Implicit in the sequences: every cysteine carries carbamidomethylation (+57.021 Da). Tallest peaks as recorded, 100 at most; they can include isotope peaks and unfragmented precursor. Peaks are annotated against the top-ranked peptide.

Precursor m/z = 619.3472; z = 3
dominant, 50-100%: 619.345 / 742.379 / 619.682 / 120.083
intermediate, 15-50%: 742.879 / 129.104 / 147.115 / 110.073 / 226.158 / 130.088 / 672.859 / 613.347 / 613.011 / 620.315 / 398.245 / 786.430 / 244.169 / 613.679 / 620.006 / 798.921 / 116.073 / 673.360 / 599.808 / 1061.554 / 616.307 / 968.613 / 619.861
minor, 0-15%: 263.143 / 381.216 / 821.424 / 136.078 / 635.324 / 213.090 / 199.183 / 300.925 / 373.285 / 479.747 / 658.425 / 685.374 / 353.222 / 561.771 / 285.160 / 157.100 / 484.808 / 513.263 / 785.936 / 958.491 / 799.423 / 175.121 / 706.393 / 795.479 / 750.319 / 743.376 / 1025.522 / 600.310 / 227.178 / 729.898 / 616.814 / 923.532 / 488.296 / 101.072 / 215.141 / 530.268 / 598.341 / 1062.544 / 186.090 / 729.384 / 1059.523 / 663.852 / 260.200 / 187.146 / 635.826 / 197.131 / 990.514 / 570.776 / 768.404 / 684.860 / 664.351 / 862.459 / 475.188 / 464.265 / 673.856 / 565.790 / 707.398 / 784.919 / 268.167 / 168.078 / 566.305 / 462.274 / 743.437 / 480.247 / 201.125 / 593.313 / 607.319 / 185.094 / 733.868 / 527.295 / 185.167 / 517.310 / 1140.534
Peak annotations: -
Call: no confident match
Observed mass: 1855.020 Da

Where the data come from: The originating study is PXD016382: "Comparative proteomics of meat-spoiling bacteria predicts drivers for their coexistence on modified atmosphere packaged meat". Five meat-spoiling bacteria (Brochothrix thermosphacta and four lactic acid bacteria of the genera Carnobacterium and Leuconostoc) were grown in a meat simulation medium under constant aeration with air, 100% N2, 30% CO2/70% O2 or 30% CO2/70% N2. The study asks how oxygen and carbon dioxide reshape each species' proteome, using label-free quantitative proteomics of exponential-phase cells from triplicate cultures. Sample conditions: material: bacterial cells; medium: meat simulation medium; time: exponential growth phase. The proteins had been digested by trypsin. Precursors were fragmented using HCD; instrument: Q Exactive HF-X.